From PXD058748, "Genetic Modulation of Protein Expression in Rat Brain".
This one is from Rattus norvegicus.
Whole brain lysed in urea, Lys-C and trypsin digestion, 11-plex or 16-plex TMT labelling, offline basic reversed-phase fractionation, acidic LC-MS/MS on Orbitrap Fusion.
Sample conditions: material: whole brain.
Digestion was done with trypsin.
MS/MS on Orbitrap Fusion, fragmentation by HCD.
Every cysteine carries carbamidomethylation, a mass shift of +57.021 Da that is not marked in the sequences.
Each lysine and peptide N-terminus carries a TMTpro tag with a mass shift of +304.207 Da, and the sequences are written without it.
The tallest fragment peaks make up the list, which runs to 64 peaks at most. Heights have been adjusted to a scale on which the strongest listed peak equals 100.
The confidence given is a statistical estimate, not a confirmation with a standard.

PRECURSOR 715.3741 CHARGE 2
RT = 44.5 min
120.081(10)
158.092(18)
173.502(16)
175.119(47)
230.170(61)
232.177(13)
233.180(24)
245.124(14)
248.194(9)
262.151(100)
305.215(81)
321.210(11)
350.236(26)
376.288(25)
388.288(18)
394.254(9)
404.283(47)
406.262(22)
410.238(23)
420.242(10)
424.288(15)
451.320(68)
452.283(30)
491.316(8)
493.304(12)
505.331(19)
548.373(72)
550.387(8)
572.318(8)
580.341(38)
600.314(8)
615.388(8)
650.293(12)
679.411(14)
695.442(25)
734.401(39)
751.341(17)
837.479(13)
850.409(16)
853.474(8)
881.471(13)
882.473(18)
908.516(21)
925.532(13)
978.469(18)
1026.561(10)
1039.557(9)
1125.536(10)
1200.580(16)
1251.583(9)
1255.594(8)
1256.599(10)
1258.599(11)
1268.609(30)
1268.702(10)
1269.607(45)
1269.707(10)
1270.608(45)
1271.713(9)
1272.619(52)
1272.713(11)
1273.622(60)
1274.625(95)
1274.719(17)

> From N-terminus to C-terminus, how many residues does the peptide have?
The peptide has 10 residues.

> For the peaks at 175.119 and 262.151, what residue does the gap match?
Observed 87.032, residue mass 87.032, matched to serine (S).

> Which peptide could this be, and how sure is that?
FQVTGAMESR [very high]

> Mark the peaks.
120.08  immonium F
158.09  y1-NH3
175.12  y1
245.12  y2-NH3
262.15  y2
305.22  whole tag
424.29  a1
452.28  b1
580.34  b2
650.29  y6
679.41  b3
751.34  y7
837.48  b5
850.41  y8
908.52  b6
978.47  y9
1039.56  b7

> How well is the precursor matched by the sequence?
Taking 715.3751 as the calculated m/z, the error equals -1.4 ppm.